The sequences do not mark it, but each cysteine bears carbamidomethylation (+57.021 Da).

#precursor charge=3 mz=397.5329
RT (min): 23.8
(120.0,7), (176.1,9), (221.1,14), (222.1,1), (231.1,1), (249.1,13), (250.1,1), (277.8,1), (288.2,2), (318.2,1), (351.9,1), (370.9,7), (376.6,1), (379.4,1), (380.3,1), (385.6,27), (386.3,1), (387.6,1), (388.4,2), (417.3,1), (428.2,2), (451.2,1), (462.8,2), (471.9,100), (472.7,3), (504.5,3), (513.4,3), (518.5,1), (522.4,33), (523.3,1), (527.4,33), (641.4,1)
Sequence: FTSDVSHELR (0.99)
Molecular formula: C51H79N15O18; Calculated monoisotopic mass: 1189.5728 Da; Matched intensity: 63%; Backbone bonds with an ion: 4 of 9; From protein: Sensor histidine kinase MtrB (mtrB, P9WGK9); Position in protein: 299-308; Order not shown by the fragments: V5-R10
Labelled peaks: 221.1 a2, 249.1 b2, 370.9 y6++, 428.2 y7++, 462.8 y8-H2O++, 471.9 y8++, 513.4 y9-H2O++, 522.4 y9++

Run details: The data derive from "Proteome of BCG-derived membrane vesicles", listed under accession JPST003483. Source organism: Mycobacterium tuberculosis variant bovis BCG. The proteomes of membrane vesicles (extracellular vesicles) from Mycobacterium bovis BCG were compared between two culture conditions: static culture in Sauton's medium, used for vaccine production, and planktonic culture in Mueller-Hinton II broth. Two samples came from each condition. Conditions of this sample: strain: BCG; material: membrane vesicles; extract: SDS-PAGE in-gel tryptic digest. Proteolytic enzyme: trypsin. Recorded on LTQ Orbitrap Velos Pro. Fragment tolerance: 0.5 m/z.